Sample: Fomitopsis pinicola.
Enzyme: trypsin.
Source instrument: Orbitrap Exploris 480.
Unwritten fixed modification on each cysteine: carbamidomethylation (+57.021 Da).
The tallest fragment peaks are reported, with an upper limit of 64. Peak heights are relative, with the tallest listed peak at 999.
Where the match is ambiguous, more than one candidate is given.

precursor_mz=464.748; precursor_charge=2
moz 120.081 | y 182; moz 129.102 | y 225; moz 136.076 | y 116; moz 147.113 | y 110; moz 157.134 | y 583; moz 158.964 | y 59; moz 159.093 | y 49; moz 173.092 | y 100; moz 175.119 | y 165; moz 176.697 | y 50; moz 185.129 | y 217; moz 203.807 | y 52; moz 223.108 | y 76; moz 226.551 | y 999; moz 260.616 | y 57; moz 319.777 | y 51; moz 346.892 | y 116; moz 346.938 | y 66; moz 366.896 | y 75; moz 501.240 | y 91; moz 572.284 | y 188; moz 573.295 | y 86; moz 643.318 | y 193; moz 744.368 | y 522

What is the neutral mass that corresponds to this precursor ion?
Taking the proton mass 1.00728 off the m/z and then multiplying by 2 gives 927.481 Da.

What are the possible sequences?
* AITAAYYR, 99%

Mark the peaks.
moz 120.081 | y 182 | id none; moz 129.102 | y 225 | id none; moz 136.076 | y 116 | id imm Y; moz 147.113 | y 110 | id none; moz 157.134 | y 583 | id a2; moz 158.964 | y 59 | id none; moz 159.093 | y 49 | id none; moz 173.092 | y 100 | id internal-TA; moz 175.119 | y 165 | id y1; moz 176.697 | y 50 | id none; moz 185.129 | y 217 | id b2; moz 203.807 | y 52 | id none; moz 223.108 | y 76 | id none; moz 226.551 | y 999 | id none; moz 260.616 | y 57 | id none; moz 319.777 | y 51 | id none; moz 346.892 | y 116 | id none; moz 346.938 | y 66 | id none; moz 366.896 | y 75 | id none; moz 501.240 | y 91 | id y3; moz 572.284 | y 188 | id y4; moz 573.295 | y 86 | id none; moz 643.318 | y 193 | id y5; moz 744.368 | y 522 | id y6

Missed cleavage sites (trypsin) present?
None were missed.